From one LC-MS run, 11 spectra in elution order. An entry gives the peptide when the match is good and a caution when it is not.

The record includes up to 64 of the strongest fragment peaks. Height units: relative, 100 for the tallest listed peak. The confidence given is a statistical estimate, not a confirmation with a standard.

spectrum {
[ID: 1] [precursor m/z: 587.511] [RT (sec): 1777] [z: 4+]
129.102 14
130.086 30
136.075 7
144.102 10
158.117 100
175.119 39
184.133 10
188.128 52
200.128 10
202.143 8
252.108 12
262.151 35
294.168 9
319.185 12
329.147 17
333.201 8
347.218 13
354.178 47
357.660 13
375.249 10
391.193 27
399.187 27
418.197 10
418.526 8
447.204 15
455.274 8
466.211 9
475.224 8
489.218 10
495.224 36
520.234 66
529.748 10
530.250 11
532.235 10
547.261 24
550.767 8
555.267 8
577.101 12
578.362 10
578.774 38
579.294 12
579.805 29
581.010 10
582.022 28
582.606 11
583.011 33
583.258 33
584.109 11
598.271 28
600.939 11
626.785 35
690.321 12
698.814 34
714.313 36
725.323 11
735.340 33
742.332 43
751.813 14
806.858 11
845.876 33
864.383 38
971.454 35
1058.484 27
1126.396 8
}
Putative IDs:
* SSSRGPYESGSGHSSGLGHQ[+0.9840]ESR	near certain
Cleavages seen: 16 of 22; Residues whose order the peaks leave open: S1-R4, P6-Y7, S15-L17
Fragment assignments:
520.234 y4
742.332 y15++
175.119 y1
864.383 b8
495.224 y15+++
714.313 y6
262.151 y2
626.785 y12++
971.454 y9
698.814 y14++
735.340 b7
845.876 b18++
583.258 precursor-NH3++++
583.011 precursor-H2O++++
598.271 y11++
1058.484 y10
399.187 y11+++
391.193 y3
329.147 y5++
447.204 y13+++
751.813 b16-H2O++
357.660 y6++
252.108 y4-NH3++
530.250 y10++ isotope
806.858 y16++
529.748 y10++
418.197 b4
466.211 y14+++
475.224 b5
136.075 imm Y

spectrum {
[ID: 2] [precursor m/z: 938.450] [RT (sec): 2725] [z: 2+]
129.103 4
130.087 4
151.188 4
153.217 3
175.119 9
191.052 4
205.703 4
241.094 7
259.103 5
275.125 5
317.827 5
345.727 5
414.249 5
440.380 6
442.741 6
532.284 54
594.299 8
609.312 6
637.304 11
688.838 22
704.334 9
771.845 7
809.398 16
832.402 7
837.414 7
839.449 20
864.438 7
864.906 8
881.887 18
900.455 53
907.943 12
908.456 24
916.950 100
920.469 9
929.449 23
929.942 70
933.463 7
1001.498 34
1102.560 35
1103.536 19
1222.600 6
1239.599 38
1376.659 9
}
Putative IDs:
* [+43.0058]-SQLGAHHTTPVGDGAAGTR	near certain
Cleavages seen: 9 of 18; Residues whose order the peaks leave open: S1-Q2, L3-A5, P10-V11, G12-D13, G14-T18
Fragment assignments:
929.942 precursor-NH3++
532.284 y6
900.455 y10
1239.599 y13
1102.560 y12
1001.498 y11
929.449 precursor-H2O++
688.838 y14++
809.398 y17++
637.304 b6
704.334 y8
175.119 y1
1376.659 y14
241.094 b2-H2O
864.438 y18-H2O++
609.312 a6
1222.600 y13-NH3
259.103 b2
275.125 internal HH

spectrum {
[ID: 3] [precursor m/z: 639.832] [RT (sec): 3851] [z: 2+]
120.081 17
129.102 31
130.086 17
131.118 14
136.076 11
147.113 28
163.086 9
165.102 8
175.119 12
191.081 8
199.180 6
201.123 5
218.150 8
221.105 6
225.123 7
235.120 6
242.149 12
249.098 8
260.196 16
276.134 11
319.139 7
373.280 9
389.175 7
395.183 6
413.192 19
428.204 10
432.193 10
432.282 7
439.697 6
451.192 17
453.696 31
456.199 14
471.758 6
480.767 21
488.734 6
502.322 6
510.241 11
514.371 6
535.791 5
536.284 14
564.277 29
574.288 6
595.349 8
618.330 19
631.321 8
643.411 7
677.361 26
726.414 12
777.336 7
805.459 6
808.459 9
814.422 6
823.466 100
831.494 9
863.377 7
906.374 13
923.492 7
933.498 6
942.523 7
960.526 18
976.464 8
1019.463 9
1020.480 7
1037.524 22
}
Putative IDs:
* [+43.0058]-FQHPSHELLK	near certain
Cleavages seen: 8 of 9; Residues whose order the peaks leave open: S5-H6
Fragment assignments:
823.466 y7
453.696 b7++
129.102 y1-H2O
564.277 internal PSHEL
147.113 y1
677.361 internal PSHELL
480.767 y8++
960.526 y8
451.192 internal PSHE
120.081 imm F
130.086 y1-NH3
260.196 y2
456.199 b3
536.284 y9-NH3++
726.414 y6
510.241 b8++
428.204 a3
373.280 y3
1019.463 b8
163.086 a1
631.321 precursor-NH3++
191.081 b1
319.139 b2
942.523 y8-H2O
389.175 b6++
777.336 b6
805.459 y7-H2O
235.120 internal HP
502.322 y4
471.758 y8-H2O++
535.791 y9-H2O++

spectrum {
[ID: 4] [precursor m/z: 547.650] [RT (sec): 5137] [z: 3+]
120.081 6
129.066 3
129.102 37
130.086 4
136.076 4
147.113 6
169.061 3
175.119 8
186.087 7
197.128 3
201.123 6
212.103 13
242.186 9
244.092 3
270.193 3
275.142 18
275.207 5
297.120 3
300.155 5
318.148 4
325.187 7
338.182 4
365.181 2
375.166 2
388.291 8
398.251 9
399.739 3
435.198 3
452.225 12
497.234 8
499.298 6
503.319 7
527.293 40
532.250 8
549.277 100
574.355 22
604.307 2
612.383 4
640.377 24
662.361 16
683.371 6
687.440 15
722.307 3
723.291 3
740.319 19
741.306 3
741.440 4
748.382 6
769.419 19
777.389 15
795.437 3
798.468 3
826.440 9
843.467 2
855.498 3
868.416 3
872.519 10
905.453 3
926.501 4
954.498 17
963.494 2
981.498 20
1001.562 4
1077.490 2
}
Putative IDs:
* RLQELEGQIADLKK	very likely
Cleavages seen: 12 of 13; Residues whose order the peaks leave open: R1-L2
Fragment assignments:
527.293 b4
129.102 y1-H2O
640.377 b5
574.355 y5
769.419 b6
954.498 b8
687.440 y6
872.519 y8
826.440 b7
398.251 b3
388.291 y3
503.319 y4
147.113 y1
499.298 a4
300.155 internal LEG
275.207 y2
612.383 a5
1001.562 y9
130.086 y1-NH3
926.501 a8
798.468 y7-NH3
270.193 b2
855.498 y8-NH3
399.739 y7-NH3++

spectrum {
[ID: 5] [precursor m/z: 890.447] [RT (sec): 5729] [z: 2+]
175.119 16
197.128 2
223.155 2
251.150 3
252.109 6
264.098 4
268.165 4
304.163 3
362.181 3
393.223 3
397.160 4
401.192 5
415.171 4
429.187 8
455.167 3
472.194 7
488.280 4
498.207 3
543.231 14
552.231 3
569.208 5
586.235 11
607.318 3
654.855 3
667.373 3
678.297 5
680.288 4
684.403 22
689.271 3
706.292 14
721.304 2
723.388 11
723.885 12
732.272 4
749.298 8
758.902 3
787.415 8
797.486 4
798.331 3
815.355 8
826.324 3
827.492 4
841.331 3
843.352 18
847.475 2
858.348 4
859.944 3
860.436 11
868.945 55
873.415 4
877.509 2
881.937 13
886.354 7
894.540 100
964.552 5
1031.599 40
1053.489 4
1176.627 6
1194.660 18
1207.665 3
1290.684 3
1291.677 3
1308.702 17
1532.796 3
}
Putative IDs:
* [+43.0058]-YGAHNYHPLPVALER	near certain
Cleavages seen: 12 of 14; Residues whose order the peaks leave open: P10-V11, A12-L13
Fragment assignments:
894.540 y8
1031.599 y9
684.403 y6
1194.660 y10
1308.702 y11
175.119 y1
881.937 precursor-NH3++
723.885 y12++ isotope
723.388 y12++
586.235 b5
749.298 b6
787.415 y14++
886.354 b7
472.194 b4
252.109 internal HN
569.208 b5-NH3
732.272 b6-NH3
415.171 internal HNY
488.280 y4
264.098 b2
268.165 internal PVA
797.486 y7
1291.677 y11-NH3
667.373 y6-NH3
654.855 y11++
304.163 y2
552.231 internal HNYH
758.902 y13++
1290.684 y11-H2O
197.128 internal PV
721.304 a6
877.509 y8-NH3

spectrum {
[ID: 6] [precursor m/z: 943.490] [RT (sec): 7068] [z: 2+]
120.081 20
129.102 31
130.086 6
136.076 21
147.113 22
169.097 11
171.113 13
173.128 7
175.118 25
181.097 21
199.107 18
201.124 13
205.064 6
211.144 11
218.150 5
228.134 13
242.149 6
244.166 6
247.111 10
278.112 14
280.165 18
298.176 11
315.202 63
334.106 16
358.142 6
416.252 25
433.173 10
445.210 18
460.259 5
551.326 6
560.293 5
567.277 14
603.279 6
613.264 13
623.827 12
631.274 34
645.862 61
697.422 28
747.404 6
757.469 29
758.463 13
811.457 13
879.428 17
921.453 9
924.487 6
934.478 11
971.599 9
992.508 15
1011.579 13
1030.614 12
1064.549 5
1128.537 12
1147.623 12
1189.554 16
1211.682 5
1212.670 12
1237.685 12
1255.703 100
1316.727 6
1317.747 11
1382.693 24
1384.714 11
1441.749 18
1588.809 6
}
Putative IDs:
* PTVM[+15.9949]GEPFTVNPALTPAK	near certain
Cleavages seen: 10 of 17; Residues whose order the peaks leave open: P1-T2, G5-E6, P7-F8, T9-N11, P12-L14
Fragment assignments:
1255.703 y12
315.202 y3
631.274 b6
129.102 y1-H2O
697.422 y7
416.252 y4
147.113 y1
181.097 b2-H2O
120.081 imm F
280.165 b3-H2O
199.107 b2
445.210 b4
334.106 internal M[+15.9949]GE
1189.554 b11
567.277 b6-CH4SO
1011.579 y10
613.264 b6-H2O
201.124 y2-NH3
171.113 a2
1237.685 y12-H2O
169.097 internal PA
934.478 precursor-H2O++
298.176 b3
247.111 internal VM[+15.9949]
433.173 internal VM[+15.9949]GE
603.279 a6
130.086 y1-NH3
1588.809 y15
205.064 internal M[+15.9949]G
218.150 y2

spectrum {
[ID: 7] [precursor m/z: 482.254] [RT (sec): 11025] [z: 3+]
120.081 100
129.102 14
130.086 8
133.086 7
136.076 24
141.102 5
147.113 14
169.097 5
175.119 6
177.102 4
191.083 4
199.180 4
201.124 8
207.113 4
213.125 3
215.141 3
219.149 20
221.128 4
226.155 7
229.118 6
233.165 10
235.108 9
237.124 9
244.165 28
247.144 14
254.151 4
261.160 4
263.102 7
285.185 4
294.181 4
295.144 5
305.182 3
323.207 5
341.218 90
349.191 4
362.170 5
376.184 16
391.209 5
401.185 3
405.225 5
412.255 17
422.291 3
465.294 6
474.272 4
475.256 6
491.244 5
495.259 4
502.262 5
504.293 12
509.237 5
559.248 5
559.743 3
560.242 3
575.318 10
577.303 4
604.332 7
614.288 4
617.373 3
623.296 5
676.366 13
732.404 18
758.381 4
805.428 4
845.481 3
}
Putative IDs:
* VFLDFFTYAPPK	near certain
Cleavages seen: 8 of 11; Residues whose order the peaks leave open: V1-F2, L3-D4
Fragment assignments:
120.081 imm F
341.218 y3
244.165 y2
136.076 imm Y
219.149 a2
412.255 y4
376.184 internal FLD
147.113 y1
247.144 b2
129.102 y1-H2O
676.366 y6
575.318 y5
233.165 internal FL-CO
235.108 internal YA
201.124 internal LD-CO
130.086 y1-NH3
226.155 y2-H2O
263.102 internal DF
229.118 internal LD
475.256 b4
141.102 internal AP-CO
323.207 y3-H2O
295.144 internal FF
169.097 internal AP
261.160 internal FL
207.113 internal YA-CO
805.428 y7-H2O

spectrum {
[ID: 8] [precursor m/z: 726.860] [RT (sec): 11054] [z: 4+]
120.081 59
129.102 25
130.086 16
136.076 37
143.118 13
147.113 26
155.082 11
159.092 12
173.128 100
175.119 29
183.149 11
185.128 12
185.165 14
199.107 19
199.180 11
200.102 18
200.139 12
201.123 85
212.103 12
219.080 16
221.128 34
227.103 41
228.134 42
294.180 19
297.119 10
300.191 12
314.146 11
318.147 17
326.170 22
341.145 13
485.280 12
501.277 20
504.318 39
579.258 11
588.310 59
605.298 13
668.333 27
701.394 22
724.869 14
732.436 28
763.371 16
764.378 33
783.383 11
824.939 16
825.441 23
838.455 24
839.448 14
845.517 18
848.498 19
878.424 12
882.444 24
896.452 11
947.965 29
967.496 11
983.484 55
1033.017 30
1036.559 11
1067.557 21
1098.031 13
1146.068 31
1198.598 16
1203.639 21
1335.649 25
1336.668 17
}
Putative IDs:
* SLVQAN[+0.9840]PEVAMDSIIHMTQHISPTQR	toss-up
* SLVQ[+0.9840]ANPEVAMDSIIHMTQHISPTQR	toss-up
Fragment assignments for the first candidate:
173.128 a2
201.123 b2
588.310 y5
983.484 y17++
228.134 internal VQ
227.103 internal PE
764.378 y20+++
1146.068 y20++
1033.017 y18++
947.965 y16++
175.119 y1
668.333 y11++
1335.649 y11
838.455 y7
882.444 y15++
825.441 y14++ isotope
326.170 internal PEV
701.394 y6
1067.557 y9
501.277 y4
199.107 internal PT
200.102 internal QA
1198.598 y10
824.939 y14++
724.869 y12++
300.191 b3
200.139 internal VQ-CO

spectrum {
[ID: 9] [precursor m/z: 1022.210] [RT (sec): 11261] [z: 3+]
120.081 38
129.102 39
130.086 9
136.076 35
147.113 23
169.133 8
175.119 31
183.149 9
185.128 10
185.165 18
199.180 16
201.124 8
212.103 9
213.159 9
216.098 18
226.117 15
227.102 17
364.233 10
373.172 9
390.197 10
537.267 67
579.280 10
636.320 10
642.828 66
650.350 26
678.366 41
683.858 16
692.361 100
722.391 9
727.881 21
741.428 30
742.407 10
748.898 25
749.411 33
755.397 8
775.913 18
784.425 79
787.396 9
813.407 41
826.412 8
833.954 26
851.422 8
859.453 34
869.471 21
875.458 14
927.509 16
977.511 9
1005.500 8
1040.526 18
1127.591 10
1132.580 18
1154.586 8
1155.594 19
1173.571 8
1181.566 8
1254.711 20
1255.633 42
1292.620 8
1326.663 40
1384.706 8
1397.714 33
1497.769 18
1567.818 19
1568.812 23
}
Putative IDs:
* ILHTAWHPVDNVIAVAATNNLYIFQDK as its M+1 isotope	very likely
Cleavages seen: 17 of 26; Residues whose order the peaks leave open: I1-H3, T4-W6, P8-N11, N20-L21, Q25-D26
Fragment assignments:
692.361 b12++
784.425 b14++
537.267 y4
642.828 b11++
1255.633 y10
813.407 y6
1326.663 y11
129.102 y1-H2O
120.081 imm F
136.076 imm Y
859.453 b7
1397.714 y12
650.350 y5
833.954 b15++
748.898 b13++
147.113 y1
1568.812 b14 isotope
869.471 b16++
1567.818 b14
1155.594 y9 isotope
185.165 internal VI-CO
216.098 internal TN
775.913 b14-NH3++
1040.526 y8
199.180 a2
683.858 b12-NH3++
390.197 y3
185.128 internal IA
364.233 b3
722.391 b6
213.159 internal VI
373.172 y3-NH3
130.086 y1-NH3
1154.586 y9

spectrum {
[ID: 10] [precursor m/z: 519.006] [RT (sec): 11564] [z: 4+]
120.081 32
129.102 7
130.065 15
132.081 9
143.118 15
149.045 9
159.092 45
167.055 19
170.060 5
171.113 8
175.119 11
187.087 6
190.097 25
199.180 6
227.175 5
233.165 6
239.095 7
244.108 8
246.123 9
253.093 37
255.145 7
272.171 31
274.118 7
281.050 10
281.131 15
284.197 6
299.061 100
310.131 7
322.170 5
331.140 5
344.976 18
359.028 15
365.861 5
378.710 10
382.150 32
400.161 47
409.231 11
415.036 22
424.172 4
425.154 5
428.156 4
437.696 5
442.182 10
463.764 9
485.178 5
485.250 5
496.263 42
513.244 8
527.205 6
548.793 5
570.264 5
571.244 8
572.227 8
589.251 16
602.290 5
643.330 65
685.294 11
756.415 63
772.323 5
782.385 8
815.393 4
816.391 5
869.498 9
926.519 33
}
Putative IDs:
* [+42.0106]-FHDFLGDSWGILFSHPR	near certain
Cleavages seen: 8 of 16; Residues whose order the peaks leave open: F1-W9
Fragment assignments:
643.330 y5
756.415 y6
400.161 internal HDF
159.092 imm W
496.263 y4
926.519 y8
120.081 imm F
272.171 y2
409.231 y3
175.119 y1
378.710 y6++
869.498 y7
463.764 y8++
513.244 internal HDFL
255.145 y2-NH3
284.197 internal GIL
322.170 y5++
331.140 internal SWG
485.250 internal LFSH

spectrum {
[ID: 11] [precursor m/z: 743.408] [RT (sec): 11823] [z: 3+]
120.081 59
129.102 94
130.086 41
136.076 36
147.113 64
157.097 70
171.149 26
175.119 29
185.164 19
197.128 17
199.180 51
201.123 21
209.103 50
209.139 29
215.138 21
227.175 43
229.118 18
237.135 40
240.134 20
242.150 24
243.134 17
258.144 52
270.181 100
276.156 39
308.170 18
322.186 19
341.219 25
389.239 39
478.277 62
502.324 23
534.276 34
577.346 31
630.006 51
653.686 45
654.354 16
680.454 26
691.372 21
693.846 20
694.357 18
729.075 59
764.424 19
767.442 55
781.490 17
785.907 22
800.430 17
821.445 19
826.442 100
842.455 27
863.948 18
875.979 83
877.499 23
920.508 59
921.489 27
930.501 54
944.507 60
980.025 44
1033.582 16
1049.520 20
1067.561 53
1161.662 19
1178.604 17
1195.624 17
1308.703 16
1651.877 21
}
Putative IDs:
* [+43.0058]-LLAHVTLELQHYHQLLEK	near certain
Cleavages seen: 14 of 17; Residues whose order the peaks leave open: T6-E8, H13-Q14
Fragment assignments:
270.181 b2
826.442 y13++
129.102 a1
875.979 y14++
157.097 b1
147.113 y1
478.277 b4
944.507 y15++
767.442 y6
930.501 y7
1067.561 y8
258.144 y2-H2O
199.180 internal LL-CO
630.006 y15+++
209.103 internal AH
653.686 y16+++
980.025 y16++
227.175 internal LL
130.086 y1-NH3
237.135 internal HV
276.156 y2
389.239 y3
136.076 imm Y
577.346 b5
209.139 internal HV-CO
341.219 b3
242.150 internal LQ
502.324 y4
1651.877 y13
215.138 internal TL
201.123 internal VT
322.186 internal LAH
1161.662 b10
308.170 internal AHV
863.948 b14++
243.134 internal LE
197.128 internal TL-H2O
1195.624 y9
1178.604 y9-NH3
1308.703 y10

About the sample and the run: Sample source (organism): Homo sapiens. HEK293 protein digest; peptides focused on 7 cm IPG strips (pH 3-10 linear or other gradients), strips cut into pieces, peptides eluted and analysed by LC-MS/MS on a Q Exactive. Sample conditions: run type: fraction series; strain: HEK293; material: cells; dose: 250 µg peptide; fraction: 05. Enzyme: trypsin. The spectra were recorded with HCD fragmentation.